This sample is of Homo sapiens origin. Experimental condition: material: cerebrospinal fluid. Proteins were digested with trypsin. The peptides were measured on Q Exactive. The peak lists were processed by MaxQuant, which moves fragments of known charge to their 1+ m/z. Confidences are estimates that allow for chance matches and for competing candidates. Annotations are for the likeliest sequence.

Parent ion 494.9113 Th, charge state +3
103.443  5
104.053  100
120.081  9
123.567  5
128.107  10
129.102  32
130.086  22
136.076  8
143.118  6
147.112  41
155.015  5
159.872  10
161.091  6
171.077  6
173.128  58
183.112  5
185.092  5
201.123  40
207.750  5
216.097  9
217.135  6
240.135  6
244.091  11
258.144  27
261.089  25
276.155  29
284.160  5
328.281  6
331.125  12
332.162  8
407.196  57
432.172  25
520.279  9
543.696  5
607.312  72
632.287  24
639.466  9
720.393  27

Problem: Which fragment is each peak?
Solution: y_1 +K 147.11, y_2 +E 276.16, y_3 +M 407.20, y_4 +I 520.28, y_5 +S 607.31, y_6 +L 720.39, b_2 +VT 201.12, b_6 632.29, y_1-H2O 129.10, y_1-NH3 130.09, y_2-H2O 258.14, b_2-H2O 183.11, b_3-H2O 284.16, a_2 173.13, internal SQ 216.10, internal QD 244.09, internal ME 261.09, internal SQD 331.13, internal MLS 332.16, internal TSQD 432.17, Imm-M 104.05

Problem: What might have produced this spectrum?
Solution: VTTSQDMLSIMEK
Match probability: 0.99
Alternatives: n/a

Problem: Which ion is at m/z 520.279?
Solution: Peak m/z 520.279 -> y_4: the last 4 residues (IMEK), charge 1+.

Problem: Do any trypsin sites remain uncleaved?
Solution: Missed cleavages: none.

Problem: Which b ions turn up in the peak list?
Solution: b2 and b6.